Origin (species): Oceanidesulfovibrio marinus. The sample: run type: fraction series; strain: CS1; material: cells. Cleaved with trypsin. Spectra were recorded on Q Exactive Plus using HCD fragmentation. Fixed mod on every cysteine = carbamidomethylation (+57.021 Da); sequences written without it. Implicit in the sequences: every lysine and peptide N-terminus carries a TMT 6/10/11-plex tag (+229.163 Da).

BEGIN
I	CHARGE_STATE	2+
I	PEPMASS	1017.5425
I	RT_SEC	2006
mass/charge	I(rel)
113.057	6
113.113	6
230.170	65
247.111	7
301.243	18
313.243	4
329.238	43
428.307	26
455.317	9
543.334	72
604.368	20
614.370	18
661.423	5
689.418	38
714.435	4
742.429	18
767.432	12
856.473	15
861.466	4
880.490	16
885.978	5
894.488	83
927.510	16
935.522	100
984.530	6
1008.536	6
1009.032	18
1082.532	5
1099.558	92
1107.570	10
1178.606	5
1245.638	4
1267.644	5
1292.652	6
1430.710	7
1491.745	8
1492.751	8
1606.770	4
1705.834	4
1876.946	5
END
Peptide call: VVDAQNAGDPAYKPM
Chance of being right: 99%
Modified residues: only the fixed ones; Elemental formula: C84[13C]8H146N20[15N]2O27S; Precursor error: +2.3 ppm; Intensity explained: 94%; Cleavages seen: 12 of 14; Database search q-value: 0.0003; Species: Oceanidesulfovibrio marinus; Cleavage: one end was not made by the enzyme; Order not fixed by the main ion series: P10-A11, P14-M15
Fragment annotation: 935.522: y6, 1099.558: b9, 894.488: b13^2, 543.334: b3, 230.170: cleaved tag, 329.238: b1, 689.418: internal-PAYK, 428.307: b2, 604.368: y3, 614.370: b4, 742.429: b5, 301.243: a1, 1009.032: precursor-17^2, 927.510: b7, 856.473: b6, 767.432: y4, 1107.570: y8, 455.317: internal-KP, 1492.751: y12 iso1, 1491.745: y12, 1430.710: b12, 247.111: y2, 1292.652: y10, 1008.536: precursor-18^2, 984.530: b8, 1267.644: b11, 1082.532: b9-17, 885.978: b13-17^2, 1178.606: y9, 1606.770: y13, 1705.834: y14, 714.435: a5